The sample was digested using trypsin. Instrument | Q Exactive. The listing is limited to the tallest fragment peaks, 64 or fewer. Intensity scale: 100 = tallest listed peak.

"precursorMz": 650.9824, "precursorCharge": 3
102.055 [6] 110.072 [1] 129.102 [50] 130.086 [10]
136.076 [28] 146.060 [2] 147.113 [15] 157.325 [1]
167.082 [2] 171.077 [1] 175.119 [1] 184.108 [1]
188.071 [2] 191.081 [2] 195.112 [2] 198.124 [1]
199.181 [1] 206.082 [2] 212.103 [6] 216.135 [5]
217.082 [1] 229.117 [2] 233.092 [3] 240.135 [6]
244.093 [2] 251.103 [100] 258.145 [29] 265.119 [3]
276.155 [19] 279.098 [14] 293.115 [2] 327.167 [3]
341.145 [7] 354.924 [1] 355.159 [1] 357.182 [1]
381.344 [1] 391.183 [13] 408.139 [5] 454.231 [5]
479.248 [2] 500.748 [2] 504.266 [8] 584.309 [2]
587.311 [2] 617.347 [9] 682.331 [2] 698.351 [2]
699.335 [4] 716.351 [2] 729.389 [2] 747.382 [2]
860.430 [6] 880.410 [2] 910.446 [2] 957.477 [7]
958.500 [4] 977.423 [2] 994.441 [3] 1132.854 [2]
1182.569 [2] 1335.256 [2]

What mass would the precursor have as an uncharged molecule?
1949.925 Da, calculated as (m/z − 1.00728) × 3.

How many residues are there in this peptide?
It has 16 residues.

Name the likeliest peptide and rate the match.
DYESKKENPNELLDEK 99%

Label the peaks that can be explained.
| m/z | ion |
|---|---|
| 102.055 | imm E |
| 129.102 | y_1-H2O |
| 130.086 | y_1-NH3 |
| 136.076 | imm Y |
| 147.113 | y_1 |
| 184.108 | int NP-CO |
| 198.124 | int SK-H2O |
| 212.103 | int NP |
| 216.135 | int SK |
| 217.082 | int ES |
| 229.117 | int LD |
| 244.093 | int EN |
| 251.103 | a_2 |
| 258.145 | y_2-H2O |
| 265.119 | int YE-CO |
| 276.155 | y_2 |
| 279.098 | b_2 |
| 293.115 | int YE |
| 341.145 | int ENP |
| 391.183 | y_3 |
| 408.139 | b_3 |
| 454.231 | int PNEL |
| 479.248 | y_8^2 |
| 504.266 | y_4 |
| 617.347 | y_5 |
| 860.430 | y_7 |
| 880.410 | b_7 |
| 957.477 | y_8 |
| 977.423 | b_8-NH3 |
| 994.441 | b_8 |
| 1182.569 | y_10-H2O |

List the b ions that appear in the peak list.
b2, b3, b7 and b8.

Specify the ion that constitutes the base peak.
Identity of m/z 251.103: a_2 - the first 2 residues (DY), charge 1+, minus CO.

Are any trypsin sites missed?
2 (after K5 and K6).

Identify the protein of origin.
IMP dehydrogenase (FUT82_03890, A0A0B7H1R5, Treponema phagedenis), residues 214 to 229.